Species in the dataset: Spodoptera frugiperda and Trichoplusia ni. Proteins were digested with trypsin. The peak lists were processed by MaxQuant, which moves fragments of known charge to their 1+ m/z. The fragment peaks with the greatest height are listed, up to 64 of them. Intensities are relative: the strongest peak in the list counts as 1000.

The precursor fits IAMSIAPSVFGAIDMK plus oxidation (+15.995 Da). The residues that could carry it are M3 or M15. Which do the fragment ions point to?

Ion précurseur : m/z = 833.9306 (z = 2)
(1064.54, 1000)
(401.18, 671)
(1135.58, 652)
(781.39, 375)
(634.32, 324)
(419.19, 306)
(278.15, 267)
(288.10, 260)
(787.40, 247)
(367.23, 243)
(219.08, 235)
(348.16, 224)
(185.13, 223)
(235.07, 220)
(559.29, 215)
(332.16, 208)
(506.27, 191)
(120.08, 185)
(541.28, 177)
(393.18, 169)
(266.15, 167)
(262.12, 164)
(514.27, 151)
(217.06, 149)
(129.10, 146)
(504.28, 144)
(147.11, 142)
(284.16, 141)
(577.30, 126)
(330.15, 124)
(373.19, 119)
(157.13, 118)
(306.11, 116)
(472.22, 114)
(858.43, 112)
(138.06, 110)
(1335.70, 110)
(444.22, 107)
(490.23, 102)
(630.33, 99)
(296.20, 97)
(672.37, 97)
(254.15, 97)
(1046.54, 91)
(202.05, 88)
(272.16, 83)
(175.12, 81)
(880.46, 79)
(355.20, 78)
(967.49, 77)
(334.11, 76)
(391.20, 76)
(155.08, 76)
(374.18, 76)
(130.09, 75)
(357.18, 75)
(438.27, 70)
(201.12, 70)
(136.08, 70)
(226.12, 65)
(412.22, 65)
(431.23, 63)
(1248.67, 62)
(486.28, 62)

The peptide is IAM(+15.99)SIAPSVFGAIDMK; the site is M3. Fits M3, not M15: y7 at 781.39, y10 at 1064.54 and y11 at 1135.58.

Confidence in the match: very strong, 99%
Annotation: Imm-F = 120.08, y1-H2O = 129.10, y1-NH3 = 130.09, y1 = 147.11, a2 = 157.13, b2 = 185.13, SI internal = 201.12, M(+15.99)S-H2O internal = 217.06, AM(+15.99) internal = 219.08, M(+15.99)S internal = 235.07, SIA-H2O internal = 254.15, PSV-H2O internal = 266.15, SIA internal = 272.16, y2 = 278.15, PSV internal = 284.16, AM(+15.99)S-H2O internal = 288.10, AM(+15.99)S internal = 306.11, M(+15.99)SI-H2O internal = 330.15, b3 = 332.16, M(+15.99)SI internal = 348.16, b4-CH4SO = 355.20, GAID internal = 357.18, y3 = 393.18, b4-H2O = 401.18, b4 = 419.19, y4 = 506.27, b5-H2O = 514.27, y5-H2O = 559.29, y5 = 577.30, y6 = 634.32, y7 = 781.39, b8 = 787.40, y8 = 880.46, y9 = 967.49, y10-H2O = 1046.54, y10 = 1064.54, y11 = 1135.58, y12 = 1248.67, y13 = 1335.70